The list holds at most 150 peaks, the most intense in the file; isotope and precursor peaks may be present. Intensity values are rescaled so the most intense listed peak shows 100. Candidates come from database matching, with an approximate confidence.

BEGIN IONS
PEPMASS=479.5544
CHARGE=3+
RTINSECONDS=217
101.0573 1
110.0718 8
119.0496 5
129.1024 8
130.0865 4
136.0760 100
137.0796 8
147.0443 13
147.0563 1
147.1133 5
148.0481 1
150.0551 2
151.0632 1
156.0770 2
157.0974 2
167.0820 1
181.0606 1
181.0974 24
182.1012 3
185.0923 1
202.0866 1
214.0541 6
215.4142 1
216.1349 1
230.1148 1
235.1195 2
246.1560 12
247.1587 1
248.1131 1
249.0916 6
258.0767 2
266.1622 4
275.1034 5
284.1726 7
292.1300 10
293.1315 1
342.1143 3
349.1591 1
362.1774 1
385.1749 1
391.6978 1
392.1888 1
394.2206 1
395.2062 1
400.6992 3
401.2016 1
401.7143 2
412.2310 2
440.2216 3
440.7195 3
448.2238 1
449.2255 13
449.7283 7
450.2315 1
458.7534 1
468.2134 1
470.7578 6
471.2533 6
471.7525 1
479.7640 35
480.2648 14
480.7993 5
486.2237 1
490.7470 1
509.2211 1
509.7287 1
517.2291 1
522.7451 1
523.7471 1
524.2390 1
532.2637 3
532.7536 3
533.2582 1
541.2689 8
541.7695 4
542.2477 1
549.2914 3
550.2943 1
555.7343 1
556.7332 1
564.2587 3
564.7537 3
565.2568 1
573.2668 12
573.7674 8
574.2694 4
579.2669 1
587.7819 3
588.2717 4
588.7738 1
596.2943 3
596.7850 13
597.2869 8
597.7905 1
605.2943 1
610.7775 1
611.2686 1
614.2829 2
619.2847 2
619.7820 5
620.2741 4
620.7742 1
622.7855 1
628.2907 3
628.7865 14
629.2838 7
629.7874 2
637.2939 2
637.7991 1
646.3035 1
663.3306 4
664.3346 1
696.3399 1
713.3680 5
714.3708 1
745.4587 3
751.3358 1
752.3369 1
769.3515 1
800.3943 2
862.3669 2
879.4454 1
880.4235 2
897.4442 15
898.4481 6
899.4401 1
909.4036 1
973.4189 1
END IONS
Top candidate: YQTM[Oxidation]PHNHQHK
Assignment confidence: 0.99
Not ruled out: none
Modifications: oxidation on M4; Chemical formula: C61H89N21O18S; Precursor mass error: -0.1 ppm; Protein's organism: Nasonia vitripennis; Neutral mass: 1435.641 Da; Residues the ladder does not order: none
Assigned peaks: 110.07 imm. H, 129.10 y1-H2O, 130.09 y1-NH3, 136.08 imm. Y, 137.08 imm. Y 13C, 147.11 y1, 230.11 int. QT, 235.12 int. PH, 249.09 int. TM[Oxidation], 266.16 y2-H2O, 275.10 b2-NH3, 284.17 y2, 292.13 b2, 293.13 b2 13C, 392.19 y6-NH3 2+, 394.22 y3-H2O, 395.21 y3-NH3, 400.70 y6 2+, 401.20 y6 2+ 13C, 412.23 y3, 449.23 y7 2+, 449.73 y7 2+ 13C, 450.23 y7 2+ 13C2, 486.22 int. PHNH, 490.75 y8-CH4SO 2+, 517.23 int. HNHQ, 522.75 y8 2+, 532.26 y4-NH3, 541.27 y9-CH4SO 2+, 541.77 y9-CH4SO 2+ 13C, 549.29 y4, 550.29 y4 13C, 564.26 y9-H2O 2+, 564.75 y9-NH3 2+, 565.26 y9-NH3 2+ 13C, 573.27 y9 2+, 573.77 y9 2+ 13C, 574.27 y9 2+ 13C2, 605.29 y10-CH4SO 2+, 614.28 int. PHNHQ, 628.29 y10-H2O 2+, 628.79 y10-NH3 2+, 629.28 y10-NH3 2+ 13C, 629.79 y10-NH3 2+ 13C2, 637.29 y10 2+, 637.80 y10 2+ 13C, 646.30 y5-NH3, 663.33 y5, 664.33 y5 13C, 751.34 int. PHNHQH, 752.34 int. PHNHQH 13C, 800.39 y6, 880.42 y7-NH3, 897.44 y7, 898.45 y7 13C

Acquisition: Biological source: Nasonia vitripennis. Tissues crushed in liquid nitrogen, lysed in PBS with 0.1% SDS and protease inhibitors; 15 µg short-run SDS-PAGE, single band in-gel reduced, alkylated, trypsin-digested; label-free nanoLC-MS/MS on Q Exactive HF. Peptides were generated by digestion with trypsin. Acquisition instrument: Q Exactive HF.